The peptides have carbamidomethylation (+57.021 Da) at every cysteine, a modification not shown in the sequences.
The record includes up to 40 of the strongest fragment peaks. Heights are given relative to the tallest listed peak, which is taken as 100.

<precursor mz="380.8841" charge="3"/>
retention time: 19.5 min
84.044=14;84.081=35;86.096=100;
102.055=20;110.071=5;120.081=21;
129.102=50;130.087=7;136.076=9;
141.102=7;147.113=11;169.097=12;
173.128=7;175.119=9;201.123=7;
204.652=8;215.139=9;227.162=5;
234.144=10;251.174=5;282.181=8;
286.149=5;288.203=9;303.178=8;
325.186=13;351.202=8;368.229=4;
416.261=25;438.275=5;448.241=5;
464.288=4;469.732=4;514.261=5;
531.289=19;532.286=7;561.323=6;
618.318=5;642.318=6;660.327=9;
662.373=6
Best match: AKPALEDLRQ, probability 98%
Monoisotopic mass: 1139.6299 Da
Mass error: +0.5 ppm
Matched intensity: 52%
Protein match: Apolipoprotein A-I (APOA1, P02647)
Protein positions: 231-240
Species: Homo sapiens
Peptide ends: one end was not made by the enzyme
Order taken from the database: A1-A4, R9-Q10
Matched peaks: 303.18: y2 +RQ | 416.26: y3 +L | 531.29: y4 +D | 660.33: y5 +E | 368.23: b4 | 286.15: y2-NH3 | 514.26: y4-NH3 | 642.32: y5-H2O | 351.20: b4-NH3 | 464.29: b5-NH3 | 282.18: int PAL | 84.04: Imm-E-H2O | 84.08: Imm-K-NH3 | 86.10: Imm-L/I | 102.06: Imm-E

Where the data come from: The sample was obtained from Homo sapiens. Human aortic valve leaflets from heart transplant donors (controls) and from patients with calcific aortic valve disease, the latter split into noncalcified and calcified regions, were profiled by extracellular matrix proteomics to study hyalectan remodelling. This dataset holds the guanidine hydrochloride (core matrisome) extracts. Experimental condition: material: aortic valve leaflet; extract: 4 M guanidine hydrochloride extract (core matrisome), deglycosylated. Enzyme: trypsin. The instrument in this experiment was Q Exactive HF; ions were fragmented by HCD.